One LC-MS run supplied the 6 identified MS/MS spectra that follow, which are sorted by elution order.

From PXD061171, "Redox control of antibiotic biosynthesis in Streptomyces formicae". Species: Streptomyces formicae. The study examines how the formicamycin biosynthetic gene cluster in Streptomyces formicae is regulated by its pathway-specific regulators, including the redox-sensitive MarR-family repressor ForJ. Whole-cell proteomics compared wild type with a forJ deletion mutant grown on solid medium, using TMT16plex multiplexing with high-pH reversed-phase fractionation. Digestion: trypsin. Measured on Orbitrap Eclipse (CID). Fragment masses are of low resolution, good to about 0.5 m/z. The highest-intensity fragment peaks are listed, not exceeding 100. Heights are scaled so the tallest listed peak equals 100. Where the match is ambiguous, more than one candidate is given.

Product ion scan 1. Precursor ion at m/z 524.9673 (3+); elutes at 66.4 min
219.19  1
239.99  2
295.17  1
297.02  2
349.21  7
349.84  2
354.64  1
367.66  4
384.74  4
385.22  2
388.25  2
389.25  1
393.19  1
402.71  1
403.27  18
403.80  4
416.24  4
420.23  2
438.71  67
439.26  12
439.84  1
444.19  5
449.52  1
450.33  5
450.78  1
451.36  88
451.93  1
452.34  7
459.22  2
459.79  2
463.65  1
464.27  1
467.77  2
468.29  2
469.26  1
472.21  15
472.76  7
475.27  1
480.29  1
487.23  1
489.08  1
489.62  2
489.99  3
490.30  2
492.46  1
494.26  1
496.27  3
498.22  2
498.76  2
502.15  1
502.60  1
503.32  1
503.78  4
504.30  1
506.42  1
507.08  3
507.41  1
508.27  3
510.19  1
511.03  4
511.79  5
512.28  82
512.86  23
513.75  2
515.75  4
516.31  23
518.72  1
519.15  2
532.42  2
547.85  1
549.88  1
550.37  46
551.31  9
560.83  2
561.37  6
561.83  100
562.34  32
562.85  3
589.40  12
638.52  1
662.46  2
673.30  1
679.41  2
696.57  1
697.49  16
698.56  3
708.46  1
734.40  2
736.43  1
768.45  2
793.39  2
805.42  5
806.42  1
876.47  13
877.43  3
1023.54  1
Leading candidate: (+304.21)-N(+0.98)GDAAAAFVK(+304.21) (85%)
Mods: a TMTpro tag on the N-terminus, deamidation on N1 and a TMTpro tag on K10
Bond coverage: 5 of 9
Protein: Molybdenum ABC transporter, periplasmic molybdenum-binding protein ModA (KY5_2512c, A0A291Q6W7)
Explained peaks: b5++ 367.66 | y4++ 384.74 | b6++ 403.27 | b7++ 438.71 | y1 451.36 | b8++ 512.28 | y2 550.37 | y2 isotope 551.31 | b9++ 561.83 | y3 697.49 | y3 isotope 698.56 | b5 734.40 | y4 768.45 | b6 805.42 | b6 isotope 806.42 | b7 876.47 | b7 isotope 877.43

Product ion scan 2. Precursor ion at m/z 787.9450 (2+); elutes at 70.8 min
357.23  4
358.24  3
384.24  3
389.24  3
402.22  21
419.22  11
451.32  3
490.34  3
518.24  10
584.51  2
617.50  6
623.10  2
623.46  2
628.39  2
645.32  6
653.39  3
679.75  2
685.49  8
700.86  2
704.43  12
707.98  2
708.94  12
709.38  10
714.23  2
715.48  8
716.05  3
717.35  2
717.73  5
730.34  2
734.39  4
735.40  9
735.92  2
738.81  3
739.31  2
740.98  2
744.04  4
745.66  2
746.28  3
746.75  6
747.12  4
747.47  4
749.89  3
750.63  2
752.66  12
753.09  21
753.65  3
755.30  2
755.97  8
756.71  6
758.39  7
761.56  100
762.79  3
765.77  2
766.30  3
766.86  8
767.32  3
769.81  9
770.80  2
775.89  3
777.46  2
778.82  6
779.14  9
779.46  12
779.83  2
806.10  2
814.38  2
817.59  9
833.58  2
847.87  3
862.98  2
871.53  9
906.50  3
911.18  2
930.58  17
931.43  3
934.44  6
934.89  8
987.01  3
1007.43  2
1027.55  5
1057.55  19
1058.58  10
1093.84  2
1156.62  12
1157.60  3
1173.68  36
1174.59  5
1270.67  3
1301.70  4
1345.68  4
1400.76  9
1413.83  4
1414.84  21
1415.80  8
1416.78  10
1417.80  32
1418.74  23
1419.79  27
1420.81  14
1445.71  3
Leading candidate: (+304.21)-NVGELIQN(+0.98)QVR (99%)
Mods: a TMTpro tag on the N-terminus and deamidation on N8
Bond coverage: 8 of 10
Protein: DNA-directed RNA polymerase subunit beta (rpoB, A0A291QE99)
Explained peaks: y3-H2O 384.24 | y3 402.22 | b1 419.22 | a2 490.34 | b2 518.24 | y5-NH3 628.39 | y5 645.32 | b4 704.43 | y6 758.39 | parent-H2O++ 779.14 | b5 817.59 | y7 871.53 | b6 930.58 | b6 isotope 931.43 | y9 1057.55 | y10 1156.62 | y10 isotope 1157.60 | b8 1173.68 | b8 isotope 1174.59 | b9 1301.70 | b10 1400.76

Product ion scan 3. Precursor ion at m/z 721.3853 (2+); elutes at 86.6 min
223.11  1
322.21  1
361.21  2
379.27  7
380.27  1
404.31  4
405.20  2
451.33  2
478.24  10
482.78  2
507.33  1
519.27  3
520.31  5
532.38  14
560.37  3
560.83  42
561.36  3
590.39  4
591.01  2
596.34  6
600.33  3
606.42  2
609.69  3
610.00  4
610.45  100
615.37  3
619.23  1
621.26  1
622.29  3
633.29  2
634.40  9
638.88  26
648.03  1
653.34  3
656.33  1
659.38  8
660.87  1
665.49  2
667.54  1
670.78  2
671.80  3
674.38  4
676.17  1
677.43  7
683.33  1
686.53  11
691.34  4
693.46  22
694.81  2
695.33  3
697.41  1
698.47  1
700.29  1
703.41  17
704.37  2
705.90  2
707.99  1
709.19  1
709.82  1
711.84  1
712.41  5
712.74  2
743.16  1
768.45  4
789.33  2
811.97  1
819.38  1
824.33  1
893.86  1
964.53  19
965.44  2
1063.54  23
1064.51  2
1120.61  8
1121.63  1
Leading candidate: (+304.21)-QGYDPVVGVGF (99%)
Mods: a TMTpro tag on the N-terminus
Bond coverage: 5 of 10
Protein: Nucleoside ABC transporter, periplasmic nucleoside-binding protein (KY5_5017, A0A291QF21)
Specificity: one end was not made by the enzyme
Explained peaks: y4 379.27 | y4 isotope 380.27 | y5 478.24 | b3 653.34 | y7 674.38 | parent-H2O++ 712.41 | b4 768.45 | b6 964.53 | b6 isotope 965.44 | b7 1063.54 | b7 isotope 1064.51 | b8 1120.61 | b8 isotope 1121.63

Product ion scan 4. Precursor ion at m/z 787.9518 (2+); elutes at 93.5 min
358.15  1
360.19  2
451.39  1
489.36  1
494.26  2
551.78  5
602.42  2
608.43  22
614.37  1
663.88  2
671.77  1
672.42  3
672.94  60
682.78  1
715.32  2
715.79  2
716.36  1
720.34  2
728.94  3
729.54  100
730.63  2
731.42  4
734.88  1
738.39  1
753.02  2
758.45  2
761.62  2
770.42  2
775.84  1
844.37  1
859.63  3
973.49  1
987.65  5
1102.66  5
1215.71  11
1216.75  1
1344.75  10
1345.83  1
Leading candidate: (+304.21)-ALLEQGADIEIV (90%)
Mods: a TMTpro tag on the N-terminus
Bond coverage: 7 of 11
Specificity: one end was not made by the enzyme
Explained peaks: y3 360.19 | b2 489.36 | b4 731.42 | b5 859.63 | b7 987.65 | b8 1102.66 | b9 1215.71 | b9 isotope 1216.75 | b10 1344.75 | b10 isotope 1345.83

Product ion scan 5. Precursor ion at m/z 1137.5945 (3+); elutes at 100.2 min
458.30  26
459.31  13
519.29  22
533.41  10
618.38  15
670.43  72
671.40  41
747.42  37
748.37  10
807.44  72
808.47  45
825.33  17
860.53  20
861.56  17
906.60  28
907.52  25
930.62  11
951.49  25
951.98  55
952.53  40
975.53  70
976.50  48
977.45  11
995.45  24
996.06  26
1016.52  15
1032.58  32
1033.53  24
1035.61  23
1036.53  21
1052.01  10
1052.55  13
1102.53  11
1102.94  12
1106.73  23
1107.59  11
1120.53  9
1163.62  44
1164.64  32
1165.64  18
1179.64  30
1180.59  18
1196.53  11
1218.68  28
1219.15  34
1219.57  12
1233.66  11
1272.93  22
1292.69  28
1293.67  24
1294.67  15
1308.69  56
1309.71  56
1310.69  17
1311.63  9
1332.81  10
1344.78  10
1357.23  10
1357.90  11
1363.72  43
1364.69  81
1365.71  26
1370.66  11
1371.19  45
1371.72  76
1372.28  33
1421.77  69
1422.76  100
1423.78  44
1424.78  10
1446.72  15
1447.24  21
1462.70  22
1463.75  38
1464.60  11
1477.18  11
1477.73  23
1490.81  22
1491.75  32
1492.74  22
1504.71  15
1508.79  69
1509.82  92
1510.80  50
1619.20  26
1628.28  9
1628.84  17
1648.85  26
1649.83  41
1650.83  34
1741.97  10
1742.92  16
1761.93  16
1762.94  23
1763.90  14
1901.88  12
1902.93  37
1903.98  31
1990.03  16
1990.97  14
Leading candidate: (+304.21)-VDVELDGFEISPGVWVAEGAEVHPDAVLR via the M+1 peak (99%)
Mods: a TMTpro tag on the N-terminus
Bond coverage: 21 of 28
Explained peaks: y4 458.30 | b2 519.29 | b3 618.38 | y6 670.43 | y6 isotope 671.40 | b4 747.42 | b4 isotope 748.37 | y7 807.44 | y7 isotope 808.47 | b5 860.53 | y8 906.60 | y18++ 951.98 | b6 975.53 | b6 isotope 976.50 | b7 1032.58 | b7 isotope 1033.53 | y9 1035.61 | y10 1106.73 | y10 isotope 1107.59 | y11 1163.62 | y11 isotope 1164.64 | b8 1179.64 | b8 isotope 1180.59 | y12 1292.69 | y12 isotope 1293.67 | b9 1308.69 | b9 isotope 1309.71 | y13 1363.72 | b23++ 1371.19 | b10 1421.77 | y27++ 1446.72 | y14 1462.70 | b11-H2O 1490.81 | b11 1508.79 | y15 1648.85 | b14 1761.93 | y18 1901.88

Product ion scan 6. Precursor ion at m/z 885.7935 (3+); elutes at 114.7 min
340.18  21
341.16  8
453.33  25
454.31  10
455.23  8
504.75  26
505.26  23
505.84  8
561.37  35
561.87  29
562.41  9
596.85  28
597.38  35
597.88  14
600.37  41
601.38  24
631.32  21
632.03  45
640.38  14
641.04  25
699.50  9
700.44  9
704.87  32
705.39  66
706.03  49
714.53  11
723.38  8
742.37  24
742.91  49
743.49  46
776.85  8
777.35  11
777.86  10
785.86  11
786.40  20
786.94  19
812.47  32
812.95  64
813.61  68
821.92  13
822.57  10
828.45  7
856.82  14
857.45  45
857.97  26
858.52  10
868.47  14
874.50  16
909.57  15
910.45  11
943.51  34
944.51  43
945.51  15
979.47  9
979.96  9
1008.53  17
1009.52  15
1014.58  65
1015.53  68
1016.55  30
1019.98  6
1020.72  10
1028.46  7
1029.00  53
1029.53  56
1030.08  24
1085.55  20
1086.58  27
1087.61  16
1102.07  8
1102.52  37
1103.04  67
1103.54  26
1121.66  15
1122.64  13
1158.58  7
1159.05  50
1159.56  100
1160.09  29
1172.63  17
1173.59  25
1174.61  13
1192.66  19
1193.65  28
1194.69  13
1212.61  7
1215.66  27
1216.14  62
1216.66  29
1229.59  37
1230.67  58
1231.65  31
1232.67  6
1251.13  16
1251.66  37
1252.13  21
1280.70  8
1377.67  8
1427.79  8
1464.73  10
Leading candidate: (+304.21)-EFAAGEVLASFGSAADEVFLLAH (99%)
Mods: a TMTpro tag on the N-terminus
Bond coverage: 16 of 22
Protein: cAMP-binding proteins-catabolite gene activator and regulatory subunit of cAMP-dependent protein kinase (KY5_5379, A0A291QFU9)
Specificity: one end was not made by the enzyme
Explained peaks: y3 340.18 | y4 453.33 | y4 isotope 454.31 | y5 600.37 | y6 699.50 | b11-H2O++ 704.87 | b4 723.38 | b12++ 742.37 | b13-H2O++ 776.85 | b13++ 786.40 | b14-H2O++ 812.47 | b14++ 821.92 | y7 828.45 | b15++ 856.82 | b6 909.57 | b6 isotope 910.45 | y8 943.51 | b17++ 979.47 | b7 1008.53 | y9 1014.58 | b18++ 1028.46 | y10 1085.55 | b19++ 1102.52 | b8 1121.66 | b8 isotope 1122.64 | b20++ 1159.05 | y11 1172.63 | b9 1192.66 | y12-NH3 1212.61 | y12 1229.59 | b22++ 1251.13